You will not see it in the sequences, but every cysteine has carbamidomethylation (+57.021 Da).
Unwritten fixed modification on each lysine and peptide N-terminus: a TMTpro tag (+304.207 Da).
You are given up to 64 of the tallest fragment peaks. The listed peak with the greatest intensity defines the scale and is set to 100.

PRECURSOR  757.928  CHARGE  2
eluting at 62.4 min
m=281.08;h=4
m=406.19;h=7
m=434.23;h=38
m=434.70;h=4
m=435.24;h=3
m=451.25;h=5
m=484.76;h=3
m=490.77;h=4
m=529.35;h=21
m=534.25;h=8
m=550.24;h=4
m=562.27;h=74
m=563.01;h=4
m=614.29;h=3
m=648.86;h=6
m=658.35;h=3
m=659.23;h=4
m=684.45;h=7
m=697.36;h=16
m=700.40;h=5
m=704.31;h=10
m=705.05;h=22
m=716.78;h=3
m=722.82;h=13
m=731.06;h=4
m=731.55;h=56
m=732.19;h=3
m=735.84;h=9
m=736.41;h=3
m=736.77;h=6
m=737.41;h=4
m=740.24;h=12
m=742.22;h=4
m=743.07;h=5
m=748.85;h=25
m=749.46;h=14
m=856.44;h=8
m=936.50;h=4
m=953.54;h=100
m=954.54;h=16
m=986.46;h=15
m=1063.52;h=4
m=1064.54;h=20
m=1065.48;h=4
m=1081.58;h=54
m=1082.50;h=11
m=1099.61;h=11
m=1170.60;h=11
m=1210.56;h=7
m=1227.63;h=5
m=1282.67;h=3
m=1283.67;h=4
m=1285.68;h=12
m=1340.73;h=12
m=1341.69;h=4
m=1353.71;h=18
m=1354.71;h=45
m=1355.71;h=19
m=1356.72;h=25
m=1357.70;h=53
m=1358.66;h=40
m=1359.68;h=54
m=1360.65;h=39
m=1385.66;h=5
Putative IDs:
#1 EQPPTELAGLR (99%)
PTMs: only the fixed ones; Share of listed intensity explained: 46%; Cleavages seen: 9 of 10; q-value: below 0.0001; From protein: Phosphomannomutase (KY5_5049c, A0A291QEX6); Position in protein: 457-467; Species: Streptomyces formicae; Precursor neutral mass: 1513.841 Da; Order not shown by the fragments: P4-T5
Matched peaks:
m=281.08;h=4 [?]
m=406.19;h=7 [a(1)]
m=434.23;h=38 [b(1)]
m=434.70;h=4 [?]
m=435.24;h=3 [?]
m=451.25;h=5 [?]
m=484.76;h=3 [?]
m=490.77;h=4 [?]
m=529.35;h=21 [y(5)]
m=534.25;h=8 [a(2)]
m=550.24;h=4 [?]
m=562.27;h=74 [b(2)]
m=563.01;h=4 [?]
m=614.29;h=3 [?]
m=648.86;h=6 [?]
m=658.35;h=3 [y(6)]
m=659.23;h=4 [b(3)]
m=684.45;h=7 [?]
m=697.36;h=16 [?]
m=700.40;h=5 [?]
m=704.31;h=10 [?]
m=705.05;h=22 [?]
m=716.78;h=3 [?]
m=722.82;h=13 [?]
m=731.06;h=4 [?]
m=731.55;h=56 [?]
m=732.19;h=3 [?]
m=735.84;h=9 [?]
m=736.41;h=3 [?]
m=736.77;h=6 [?]
m=737.41;h=4 [?]
m=740.24;h=12 [?]
m=742.22;h=4 [?]
m=743.07;h=5 [?]
m=748.85;h=25 [parent-H2O++]
m=749.46;h=14 [?]
m=856.44;h=8 [y(8)]
m=936.50;h=4 [y(9)-NH3]
m=953.54;h=100 [y(9)]
m=954.54;h=16 [y(9) iso1]
m=986.46;h=15 [b(6)]
m=1063.52;h=4 [y(10)-H2O]
m=1064.54;h=20 [y(10)-NH3]
m=1065.48;h=4 [y(10)-NH3 iso1]
m=1081.58;h=54 [y(10)]
m=1082.50;h=11 [y(10) iso1]
m=1099.61;h=11 [b(7)]
m=1170.60;h=11 [b(8)]
m=1210.56;h=7 [b(9)-NH3]
m=1227.63;h=5 [b(9)]
m=1282.67;h=3 [?]
m=1283.67;h=4 [?]
m=1285.68;h=12 [?]
m=1340.73;h=12 [b(10)]
m=1341.69;h=4 [b(10) iso1]
m=1353.71;h=18 [?]
m=1354.71;h=45 [?]
m=1355.71;h=19 [?]
m=1356.72;h=25 [?]
m=1357.70;h=53 [?]
m=1358.66;h=40 [?]
m=1359.68;h=54 [?]
m=1360.65;h=39 [?]
m=1385.66;h=5 [?]

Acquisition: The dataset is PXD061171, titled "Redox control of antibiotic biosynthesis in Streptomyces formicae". Sampled organism(s): Streptomyces formicae. Experimental condition: material: whole-cell biomass; medium: SFM agar; time: 5 days growth. The digesting enzyme was trypsin. Spectra from Orbitrap Eclipse, fragmentation method CID. Fragments were measured at unit resolution, so match them within 0.5 m/z.